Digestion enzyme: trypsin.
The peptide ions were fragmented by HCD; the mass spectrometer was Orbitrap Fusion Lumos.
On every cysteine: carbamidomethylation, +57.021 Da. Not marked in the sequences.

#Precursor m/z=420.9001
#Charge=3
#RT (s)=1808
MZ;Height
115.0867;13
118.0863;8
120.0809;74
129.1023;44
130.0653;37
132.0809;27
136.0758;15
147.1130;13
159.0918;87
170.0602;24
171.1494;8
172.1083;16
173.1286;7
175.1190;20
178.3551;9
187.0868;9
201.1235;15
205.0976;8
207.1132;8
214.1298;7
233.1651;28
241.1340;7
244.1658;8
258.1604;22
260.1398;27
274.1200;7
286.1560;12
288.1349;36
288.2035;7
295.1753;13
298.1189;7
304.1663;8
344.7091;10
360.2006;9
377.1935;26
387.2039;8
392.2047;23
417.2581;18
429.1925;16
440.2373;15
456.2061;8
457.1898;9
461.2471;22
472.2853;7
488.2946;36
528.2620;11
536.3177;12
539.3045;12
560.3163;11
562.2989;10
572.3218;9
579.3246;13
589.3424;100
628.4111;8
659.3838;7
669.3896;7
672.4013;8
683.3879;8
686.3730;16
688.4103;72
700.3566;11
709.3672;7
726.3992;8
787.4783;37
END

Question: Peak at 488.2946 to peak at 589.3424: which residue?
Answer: For a gap of 101.0478, the match is threonine (T), with residue mass 101.0477.

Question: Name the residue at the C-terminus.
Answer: K = lysine.

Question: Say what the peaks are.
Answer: y1-H2O = 129.1023, y1 = 147.1130, Imm-W = 159.0918, a2 = 260.1398, b2 = 288.1349, y5++ = 295.1753, y6++ = 344.7091, internal-TWV = 387.2039, y3 = 417.2581, b3-H2O = 456.2061, y4 = 488.2946, y5-NH3 = 572.3218, y5 = 589.3424, y6 = 688.4103, y7 = 787.4783

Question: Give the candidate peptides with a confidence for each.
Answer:
1. WTWVVTANRK 99%

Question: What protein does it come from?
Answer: Eukaryotic translation initiation factor isoform 4E (EIF(ISO)4E, O04663), residues 103 to 112.